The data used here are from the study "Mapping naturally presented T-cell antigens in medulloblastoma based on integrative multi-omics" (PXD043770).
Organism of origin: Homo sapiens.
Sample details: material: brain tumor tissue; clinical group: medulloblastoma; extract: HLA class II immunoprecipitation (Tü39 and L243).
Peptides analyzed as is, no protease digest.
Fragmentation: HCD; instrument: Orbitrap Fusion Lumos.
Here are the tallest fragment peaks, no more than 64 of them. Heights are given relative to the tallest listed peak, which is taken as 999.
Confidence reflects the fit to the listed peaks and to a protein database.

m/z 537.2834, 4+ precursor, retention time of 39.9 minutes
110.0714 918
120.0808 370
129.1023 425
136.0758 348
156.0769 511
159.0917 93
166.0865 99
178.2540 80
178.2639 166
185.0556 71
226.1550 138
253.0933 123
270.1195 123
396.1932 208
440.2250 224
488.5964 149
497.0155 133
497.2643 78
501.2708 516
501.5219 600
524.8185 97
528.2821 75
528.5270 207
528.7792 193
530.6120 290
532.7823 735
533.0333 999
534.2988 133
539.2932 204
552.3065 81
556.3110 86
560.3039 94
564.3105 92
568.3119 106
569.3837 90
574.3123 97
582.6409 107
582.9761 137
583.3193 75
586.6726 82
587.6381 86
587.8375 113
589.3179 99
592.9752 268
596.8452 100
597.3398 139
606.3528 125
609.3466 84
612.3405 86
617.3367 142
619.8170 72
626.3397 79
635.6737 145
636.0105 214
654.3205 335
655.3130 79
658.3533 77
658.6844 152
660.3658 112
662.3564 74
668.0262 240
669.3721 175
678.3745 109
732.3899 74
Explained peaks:
156.0769  y1 +H
270.1195  y2 +N
440.2250  y4 +GL
539.2932  y5 +V
654.3205  y6 +D
396.1932  y7++ +H
592.9752  y16+++
635.6737  y17+++ +K
668.0262  y18+++ +P
501.2708  y18++++
596.8452  b12++
678.3745  b13++ +Y
626.3397  b18+++
253.0933  y2-NH3
587.8375  b12-H2O++
669.3721  b13-H2O++
532.7823  precursor-H2O++++
226.1550  int(PK)
110.0714  H immonium
136.0758  Y immonium
501.5219  y18++++ isotope
533.0333  precursor-H2O++++ isotope
636.0105  y17+++ isotope
Peptide: GSPKGNRPAILTYHDVGLNH (0.99)
Error: -1.6 ppm
Intensity explained: 59%
Bond coverage: 10 of 19
Protein's organism: Homo sapiens
Neutral mass: 2145.104 Da
Stretches of unproven order: G1-S2, G5-T12, G17-L18